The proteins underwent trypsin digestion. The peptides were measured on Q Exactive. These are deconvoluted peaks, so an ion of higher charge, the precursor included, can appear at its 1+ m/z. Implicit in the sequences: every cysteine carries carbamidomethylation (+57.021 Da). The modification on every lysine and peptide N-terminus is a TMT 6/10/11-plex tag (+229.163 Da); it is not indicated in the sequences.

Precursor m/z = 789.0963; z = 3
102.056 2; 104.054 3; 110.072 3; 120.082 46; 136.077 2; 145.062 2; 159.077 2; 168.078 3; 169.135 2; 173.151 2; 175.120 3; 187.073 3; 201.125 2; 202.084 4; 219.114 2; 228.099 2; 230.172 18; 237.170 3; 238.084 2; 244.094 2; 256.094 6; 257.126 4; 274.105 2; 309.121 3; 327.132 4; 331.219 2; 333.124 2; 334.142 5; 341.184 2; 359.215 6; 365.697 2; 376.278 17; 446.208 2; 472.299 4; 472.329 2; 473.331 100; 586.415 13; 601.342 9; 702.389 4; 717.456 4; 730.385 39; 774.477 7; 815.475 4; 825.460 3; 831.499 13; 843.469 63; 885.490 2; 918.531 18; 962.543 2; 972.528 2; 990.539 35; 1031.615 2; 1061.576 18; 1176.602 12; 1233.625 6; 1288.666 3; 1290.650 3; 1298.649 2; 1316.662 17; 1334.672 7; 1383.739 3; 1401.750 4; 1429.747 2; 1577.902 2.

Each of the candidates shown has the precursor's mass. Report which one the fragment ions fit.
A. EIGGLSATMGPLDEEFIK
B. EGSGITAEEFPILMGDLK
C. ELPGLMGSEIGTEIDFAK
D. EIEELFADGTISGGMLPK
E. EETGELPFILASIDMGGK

Answer: D

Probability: 0.99
Peak annotations: 102.056 (imm. E); 104.054 (imm. M); 120.082 (imm. F); 145.062 (internal-SG); 159.077 (internal-GT); 187.073 (internal-AD); 201.125 (internal-IS); 202.084 (internal-SGG); 219.114 (internal-FA); 230.172 (intact tag); 237.170 (y2^2); 244.094 (internal-ADG); 256.094 (internal-DGT-H2O); 274.105 (internal-DGT); 331.219 (a1); 333.124 (internal-SGGM); 334.142 (internal-FAD); 359.215 (b1); 376.278 (y1); 472.299 (b2); 473.331 (y2); 586.415 (y3); 601.342 (b3); 702.389 (a4); 717.456 (y4); 730.385 (b4); 774.477 (y5); 815.475 (a5); 825.460 (b5-H2O); 831.499 (y6); 843.469 (b5); 918.531 (y7); 962.543 (a6); 972.528 (b6-H2O); 990.539 (b6); 1031.615 (y8); 1061.576 (b7); 1176.602 (b8); 1233.625 (b9); 1316.662 (b10-H2O); 1334.672 (b10); 1429.747 (b11-H2O)